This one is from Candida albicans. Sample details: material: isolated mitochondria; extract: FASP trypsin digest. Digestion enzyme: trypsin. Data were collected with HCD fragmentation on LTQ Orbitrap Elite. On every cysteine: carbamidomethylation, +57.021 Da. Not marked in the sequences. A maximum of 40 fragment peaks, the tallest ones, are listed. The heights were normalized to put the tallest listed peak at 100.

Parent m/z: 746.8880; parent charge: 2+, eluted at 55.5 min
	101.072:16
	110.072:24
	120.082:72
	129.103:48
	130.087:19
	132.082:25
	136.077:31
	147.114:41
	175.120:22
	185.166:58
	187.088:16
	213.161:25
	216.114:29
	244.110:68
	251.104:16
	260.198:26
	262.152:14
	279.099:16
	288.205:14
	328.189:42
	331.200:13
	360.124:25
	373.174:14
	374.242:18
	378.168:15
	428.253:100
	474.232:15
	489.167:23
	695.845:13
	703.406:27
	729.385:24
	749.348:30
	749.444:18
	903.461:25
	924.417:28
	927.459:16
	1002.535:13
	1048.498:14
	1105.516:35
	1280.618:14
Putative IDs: {"LVDYVNTQADVQK": 0.99}
Modified residues: none | Elemental formula: C65H105N17O23 | Monoisotopic mass: 1491.7569 Da | Mass error: +3.0 ppm | Explained intensity: 33% | Bonds covered: 6 of 12 | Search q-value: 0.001 | From protein: Mam33p (MAM33, A0A1D8PRG4) | Position in protein: 178-190 | Cleavage: one end was not made by the enzyme
Explained peaks:
101.072	Q immonium
129.103	y1-H2O
130.087	y1-NH3
136.077	Y immonium
147.114	y1
185.166	a2
213.161	b2
328.189	b3
374.242	y3
378.168	internal VDY
903.461	y8
1002.535	y9
1280.618	y11